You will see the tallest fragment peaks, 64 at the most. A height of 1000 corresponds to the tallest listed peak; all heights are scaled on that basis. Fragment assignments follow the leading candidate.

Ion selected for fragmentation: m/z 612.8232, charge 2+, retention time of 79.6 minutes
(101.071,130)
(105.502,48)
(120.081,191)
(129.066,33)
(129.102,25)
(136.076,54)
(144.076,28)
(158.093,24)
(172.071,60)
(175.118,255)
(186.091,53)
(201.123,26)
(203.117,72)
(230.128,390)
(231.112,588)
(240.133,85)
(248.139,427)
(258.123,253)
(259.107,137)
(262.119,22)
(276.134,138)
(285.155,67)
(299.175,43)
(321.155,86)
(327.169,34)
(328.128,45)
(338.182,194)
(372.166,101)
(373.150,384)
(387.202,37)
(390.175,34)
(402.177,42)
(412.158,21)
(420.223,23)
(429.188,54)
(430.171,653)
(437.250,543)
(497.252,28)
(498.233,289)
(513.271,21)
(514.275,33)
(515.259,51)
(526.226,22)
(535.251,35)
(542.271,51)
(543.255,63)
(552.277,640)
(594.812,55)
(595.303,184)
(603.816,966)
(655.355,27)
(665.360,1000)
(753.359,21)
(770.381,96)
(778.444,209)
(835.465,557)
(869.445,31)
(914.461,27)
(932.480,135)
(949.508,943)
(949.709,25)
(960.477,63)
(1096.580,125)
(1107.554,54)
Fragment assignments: 101.071 a1, 120.081 imm(F), 136.076 imm(Y), 144.076 internal NG-CO, 158.093 y1-NH3, 172.071 internal NG, 175.118 y1, 248.139 a2, 258.123 b2-H2O, 259.107 b2-NH3, 262.119 internal FN, 276.134 b2, 285.155 internal NGL, 321.155 y2-NH3, 338.182 y2, 372.166 b3-H2O, 373.150 b3-NH3, 390.175 b3, 420.223 y3-NH3, 429.188 b4-H2O, 430.171 b4-NH3, 437.250 y3, 535.251 y4-NH3, 542.271 b5-H2O, 543.255 b5-NH3, 552.277 y4, 603.816 p-H2O^2, 655.355 b6-H2O, 665.360 y5, 770.381 b7-H2O, 778.444 y6, 835.465 y7, 869.445 b8-H2O, 932.480 y8-NH3, 949.508 y8, 1096.580 y9
Hits:
#1 QFNGLLDVYR - 99%
Modified residues: none | Formula: C56H85N15O16 | Precursor error: +1.6 ppm | Bond coverage: 9 of 9 | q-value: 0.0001

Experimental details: This one is from Marchantia polymorpha. Conditions of this sample: run type: fraction series; material: thallus with rhizoids; pooled conditions: Tak-1, Tak-2, Mpfer-1, Mpmri-1; extract: strong cation exchange fractionation; fraction: SCX fraction 7. The digesting enzyme was trypsin. For these measurements the instrument was Q Exactive Plus and fragmentation was done by HCD.